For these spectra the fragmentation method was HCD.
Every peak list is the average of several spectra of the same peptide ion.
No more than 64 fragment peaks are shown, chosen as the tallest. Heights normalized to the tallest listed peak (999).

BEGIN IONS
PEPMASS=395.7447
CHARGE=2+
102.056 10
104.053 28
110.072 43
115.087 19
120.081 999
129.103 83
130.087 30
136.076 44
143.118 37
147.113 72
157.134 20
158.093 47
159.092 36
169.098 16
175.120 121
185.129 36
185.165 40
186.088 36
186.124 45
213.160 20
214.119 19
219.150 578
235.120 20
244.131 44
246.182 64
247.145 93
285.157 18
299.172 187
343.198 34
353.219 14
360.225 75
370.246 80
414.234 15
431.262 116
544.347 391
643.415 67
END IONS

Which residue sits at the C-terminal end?
K, that is, lysine.

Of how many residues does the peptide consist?
It has 7 residues.

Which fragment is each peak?
120.081,Imm-F
129.103,y1-H2O
130.087,y1-NH3
147.113,y1
157.134,internal-LA-CO
158.093,internal-AN-CO
185.129,internal-LA
185.165,internal-VL-CO
186.088,internal-AN
186.124,internal-NV-CO
213.160,internal-VL
214.119,internal-NV
219.150,a2
246.182,y2
247.145,b2
285.157,internal-ANV
299.172,internal-LAN
343.198,y3-NH3
360.225,b3
414.234,y4-NH3
431.262,b4
544.347,y5
643.415,y6

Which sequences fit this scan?
FVLANVK, 99%

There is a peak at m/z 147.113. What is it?
Ion y1 is the peak at m/z 147.113: the last residue (K), charge 1+.

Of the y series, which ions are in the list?
y1, y2, y5 and y6.